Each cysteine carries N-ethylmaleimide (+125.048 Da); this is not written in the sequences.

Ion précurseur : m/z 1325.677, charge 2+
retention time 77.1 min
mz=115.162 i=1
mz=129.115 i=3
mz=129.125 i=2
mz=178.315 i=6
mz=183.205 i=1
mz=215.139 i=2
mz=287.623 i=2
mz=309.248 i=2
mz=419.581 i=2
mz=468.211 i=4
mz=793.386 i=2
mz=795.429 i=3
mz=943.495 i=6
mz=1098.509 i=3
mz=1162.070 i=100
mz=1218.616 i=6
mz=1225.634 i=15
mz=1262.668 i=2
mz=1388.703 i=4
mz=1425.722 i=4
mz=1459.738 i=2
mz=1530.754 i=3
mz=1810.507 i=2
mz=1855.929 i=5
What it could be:
- TLLPPSGEPVEAAYPGQPVEVTGWR (fairly high)
PTMs: none | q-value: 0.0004
Labelled peaks: y8 (943.495), y11 (1225.634), y12 (1388.703), y13 (1459.738), y14 (1530.754), y17 (1855.929), y22 2+ (1162.070), y23 2+ (1218.616), b2 (215.139), b8 (795.429), b13 (1262.668), b14 (1425.722), internal-PPSGE (468.211), Imm-R (129.115)

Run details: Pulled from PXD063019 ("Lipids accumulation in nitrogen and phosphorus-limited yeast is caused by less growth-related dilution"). The study's record names Yarrowia lipolytica and Rhodotorula toruloides. Experimental condition: strain: IFO0880; material: cells; method: label-free data-dependent acquisition, Orbitrap Fusion Lumos. Cleaved with trypsin. Acquired with HCD fragmentation.